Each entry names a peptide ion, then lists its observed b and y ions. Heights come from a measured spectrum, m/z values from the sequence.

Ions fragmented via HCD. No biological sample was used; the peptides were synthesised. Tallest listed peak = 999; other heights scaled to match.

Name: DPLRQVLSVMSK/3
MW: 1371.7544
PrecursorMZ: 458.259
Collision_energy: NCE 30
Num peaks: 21
147.1128 310 y1
213.0870 80 b2
234.1448 440 y2
241.6397 20 b4++
305.6690 310 b5++
332.6885 60 y6++
355.2032 140 b6++
365.1853 500 y3
411.7452 20 b7++
464.2537 200 y4
482.2722 160 b4
524.3026 200 y9++
551.2858 999 y5
580.8446 420 y10++
610.3307 460 b5
629.3710 70 y11++
664.3698 460 y6
709.3992 470 b6
822.4832 20 b7
891.4968 50 y8
909.5153 20 b8

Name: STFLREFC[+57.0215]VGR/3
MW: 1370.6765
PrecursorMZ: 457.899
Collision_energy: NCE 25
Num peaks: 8
189.0870 90 b2
232.1404 20 y2
331.2088 40 y3
462.2294 70 y7++
491.2395 40 y4
518.7715 250 y8++
592.3057 999 y9++
642.8295 90 y10++

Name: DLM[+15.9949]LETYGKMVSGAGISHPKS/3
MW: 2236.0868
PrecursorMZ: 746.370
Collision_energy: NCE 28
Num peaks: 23
106.0499 182 y1
229.1183 636 b2
234.1448 91 y2
331.1976 454 y3
376.1537 726 b3
470.7460 272 y10++
489.2378 182 b4
534.2575 91 b9++
555.2885 272 y5
618.2803 182 b5
678.3586 272 y14++
725.3940 908 y7
759.8903 182 y15++
796.4312 91 y8
810.4141 636 y16++
853.4526 454 y9
874.9354 818 y17++
931.4775 908 y18++
940.4847 999 y10
1004.9952 454 y19++
1039.5531 182 y11
1066.5294 91 b20++
1198.5482 182 b10

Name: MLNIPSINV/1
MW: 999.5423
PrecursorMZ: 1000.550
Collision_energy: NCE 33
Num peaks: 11
232.1292 120 y2
245.1318 300 b2
345.2133 90 y3
359.1747 999 b3
432.2453 30 y4
472.2588 90 b4
529.2980 599 y5
569.3116 20 b5
642.3821 40 y6
656.3436 30 b6
769.4277 10 b7

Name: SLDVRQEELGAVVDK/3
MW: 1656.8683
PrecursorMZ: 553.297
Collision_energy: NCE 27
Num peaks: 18
147.1128 20 y1
201.1234 130 b2
262.1397 40 y2
316.1503 50 b3
351.2133 20 y7++
361.2082 40 y3
460.2766 30 y4
479.2354 40 b8++
531.3137 30 y5
588.3351 210 y6
622.3357 60 y11++
671.8699 170 y12++
701.4192 90 y7
729.3834 999 y13++
785.9254 30 y14++
828.4210 20 b7
830.4618 20 y8
957.4636 90 b8

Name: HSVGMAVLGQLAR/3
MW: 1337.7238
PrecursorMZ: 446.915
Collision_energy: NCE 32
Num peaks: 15
175.1190 120 y1
225.0982 60 b2
246.1561 80 y2
292.1365 30 b6++
324.1666 10 b3
329.2057 20 y6++
359.2401 110 y3
381.1881 60 b4
487.2987 130 y4
512.2286 190 b5
544.3202 999 y5
583.2657 549 b6
657.4042 500 y6
682.3341 340 b7
756.4727 50 y7

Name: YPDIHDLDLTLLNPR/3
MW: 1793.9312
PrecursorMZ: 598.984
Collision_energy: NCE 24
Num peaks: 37
175.1190 20 y1
250.1530 20 y4++
261.1234 30 b2
272.1717 150 y2
306.6950 100 y5++
313.6503 10 b5++
357.2189 110 y6++
371.1638 80 b6++
376.1503 20 b3
386.2146 450 y3
413.7609 30 y7++
427.7058 70 b7++
485.2193 390 b8++
489.2344 20 b4
499.2987 999 y4
541.7613 200 b9++
592.2852 310 b10++
612.3828 729 y5
626.2933 20 b5
648.8271 140 b11++
653.8593 40 y11++
705.3692 50 b12++
710.4014 40 y12++
713.4304 599 y6
741.3203 50 b6
762.3907 30 b13++
767.9149 140 y13++
816.4412 440 y14++
826.5145 120 y7
854.4043 30 b7
941.5414 130 y8
969.4312 250 b8
1054.6255 20 y9
1082.5153 180 b9
1169.6525 20 y10
1183.5630 160 b10
1296.6471 40 b11

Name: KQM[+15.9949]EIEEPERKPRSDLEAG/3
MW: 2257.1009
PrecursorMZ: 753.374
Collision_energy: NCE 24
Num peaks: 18
147.0764 80 y2
257.1608 100 b2
389.2031 60 y4
533.2388 70 b4
564.8096 140 y10++
643.8059 100 b10++
677.8573 909 y12++
742.3786 999 y13++
747.3632 649 y7
775.3655 230 b6
806.8999 250 y14++
863.4420 200 y15++
904.4081 150 b7
927.9633 200 y16++
935.4598 140 b15++
1001.4608 739 b8
1056.5232 130 b17++
1065.5103 789 y18++

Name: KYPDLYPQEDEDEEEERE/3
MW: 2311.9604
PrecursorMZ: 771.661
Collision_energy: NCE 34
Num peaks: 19
148.0604 250 y1
292.1656 227 b2
304.1616 568 y2
433.2041 795 y3
504.2453 114 b4
562.2467 840 y4
617.3293 454 b5
691.2893 874 y5
767.2948 545 y12++
780.3926 999 b6
820.3319 761 y6
848.8265 68 y13++
877.4454 45 b7
935.3589 727 y7
1005.5040 102 b8
1064.4015 363 y8
1179.4283 443 y9
1249.5735 57 b10
1308.4709 295 y10

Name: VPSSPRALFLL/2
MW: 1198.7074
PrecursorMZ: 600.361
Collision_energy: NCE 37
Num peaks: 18
132.1019 220 y1
197.1284 130 b2
245.1860 200 y2
284.1605 20 b3
371.1925 10 b4
404.7374 30 b8++
478.2716 30 b9++
550.8268 70 y10++
624.3464 20 b6
695.3835 30 b7
732.4767 20 y6
808.4676 130 b8
829.5294 290 y7
916.5615 270 y8
955.5359 400 b9
1003.5935 999 y9
1068.6200 80 b10
1100.6462 420 y10

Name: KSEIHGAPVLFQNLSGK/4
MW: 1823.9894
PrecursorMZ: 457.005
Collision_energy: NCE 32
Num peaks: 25
147.1128 120 y1
204.1343 270 y2
291.1663 619 y3
298.1635 40 b5++
323.6796 20 y6++
326.6743 90 b6++
362.1928 500 b7++
397.2138 60 y7++
404.2504 250 y4
410.7192 739 b8++
458.2609 20 b4
460.2534 999 b9++
494.2805 10 y14+++
516.7955 460 b10++
518.2933 569 y5
590.3297 60 b11++
646.3519 410 y6
652.3413 40 b6
654.3589 20 b12++
723.3784 579 b7
793.4203 360 y7
820.4312 20 b8
919.4996 440 b9
1032.5836 150 b10
1179.6521 20 b11

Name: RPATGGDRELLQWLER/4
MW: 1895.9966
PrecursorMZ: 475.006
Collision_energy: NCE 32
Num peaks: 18
175.1190 180 y1
209.1264 30 y3++
254.1611 40 b2
302.1661 20 y4++
304.1616 250 y2
325.1983 50 b3
406.2121 40 b8++
417.2456 500 y3
426.2459 10 b4
470.7334 519 b9++
527.2755 999 b10++
583.8174 899 b11++
603.3250 719 y4
647.8467 599 b12++
655.3158 30 b7
731.3835 120 y5
736.3862 30 y12++
740.8864 60 b13++